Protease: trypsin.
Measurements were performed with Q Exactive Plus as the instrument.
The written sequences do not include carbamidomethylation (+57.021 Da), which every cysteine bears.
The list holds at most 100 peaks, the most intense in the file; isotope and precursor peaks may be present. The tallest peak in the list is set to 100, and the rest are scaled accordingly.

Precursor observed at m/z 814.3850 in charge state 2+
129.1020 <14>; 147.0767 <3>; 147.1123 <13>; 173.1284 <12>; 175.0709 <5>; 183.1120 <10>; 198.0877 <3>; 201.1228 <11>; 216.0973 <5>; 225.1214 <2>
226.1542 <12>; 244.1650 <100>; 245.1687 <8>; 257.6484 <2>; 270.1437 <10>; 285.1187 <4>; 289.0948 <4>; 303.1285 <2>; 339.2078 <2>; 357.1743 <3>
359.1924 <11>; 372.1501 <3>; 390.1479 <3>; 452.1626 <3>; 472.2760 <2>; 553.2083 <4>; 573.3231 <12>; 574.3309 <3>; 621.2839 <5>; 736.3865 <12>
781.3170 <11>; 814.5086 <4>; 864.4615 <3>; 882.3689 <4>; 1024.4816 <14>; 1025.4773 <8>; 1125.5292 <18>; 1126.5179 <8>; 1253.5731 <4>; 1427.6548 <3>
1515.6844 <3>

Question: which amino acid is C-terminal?
That is lysine (K).

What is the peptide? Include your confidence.
1. ISSSQTCQYTLDPK (99%)

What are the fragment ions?
129.1020 [y1-H2O] | 147.0767 [SS-CO internal] | 147.1123 [y1] | 173.1284 [a2] | 175.0709 [SS internal] | 183.1120 [b2-H2O] | 198.0877 [SQ-H2O internal] | 201.1228 [b2] | 216.0973 [SQ internal] | 226.1542 [y2-H2O] | 244.1650 [y2] | 245.1687 [y2 iso1] | 270.1437 [b3-H2O] | 285.1187 [SSQ-H2O internal] | 289.0948 [CQ internal] | 303.1285 [SSQ internal] | 357.1743 [b4-H2O] | 359.1924 [y3] | 452.1626 [CQY internal] | 472.2760 [y4] | 553.2083 [TCQY internal] | 573.3231 [y5] | 574.3309 [y5 iso1] | 736.3865 [y6] | 1024.4816 [y8] | 1025.4773 [y8 iso1] | 1125.5292 [y9] | 1253.5731 [y10] | 1427.6548 [y12]

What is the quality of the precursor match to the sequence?
The m/z should be 814.3852 in theory, so the error is -0.3 ppm.

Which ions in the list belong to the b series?
b2.